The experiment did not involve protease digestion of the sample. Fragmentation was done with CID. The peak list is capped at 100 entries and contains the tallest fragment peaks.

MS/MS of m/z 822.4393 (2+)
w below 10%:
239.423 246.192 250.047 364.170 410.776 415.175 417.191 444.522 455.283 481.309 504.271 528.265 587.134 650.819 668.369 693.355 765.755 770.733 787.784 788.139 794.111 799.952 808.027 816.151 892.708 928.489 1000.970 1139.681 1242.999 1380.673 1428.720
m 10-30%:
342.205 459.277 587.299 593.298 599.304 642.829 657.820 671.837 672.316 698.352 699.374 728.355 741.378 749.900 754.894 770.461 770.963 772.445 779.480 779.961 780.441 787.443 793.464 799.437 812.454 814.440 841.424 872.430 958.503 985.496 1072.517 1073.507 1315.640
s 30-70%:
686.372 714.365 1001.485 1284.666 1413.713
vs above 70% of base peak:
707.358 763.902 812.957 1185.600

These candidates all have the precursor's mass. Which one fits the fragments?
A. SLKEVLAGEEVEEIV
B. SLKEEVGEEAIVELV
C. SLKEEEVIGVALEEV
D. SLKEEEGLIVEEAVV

Which one? B, SLKEEVGEEAIVELV.

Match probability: 0.99
Fragment ions:
- y_3-H2O, 342.205
- int(IVEL), 455.283
- y_4, 459.277
- b_5, 587.299
- b_11++, 593.298
- b_12++, 642.829
- b_6-H2O, 668.369
- b_6, 686.372
- b_13-H2O++, 698.352
- b_13++, 707.358
- b_14-H2O++, 754.894
- b_14++, 763.902
- y_7, 772.445
- b_8, 872.430
- y_9, 958.503
- b_9, 1001.485
- b_10, 1072.517
- b_11, 1185.600
- b_12, 1284.666
- y_12, 1315.640
- b_13, 1413.713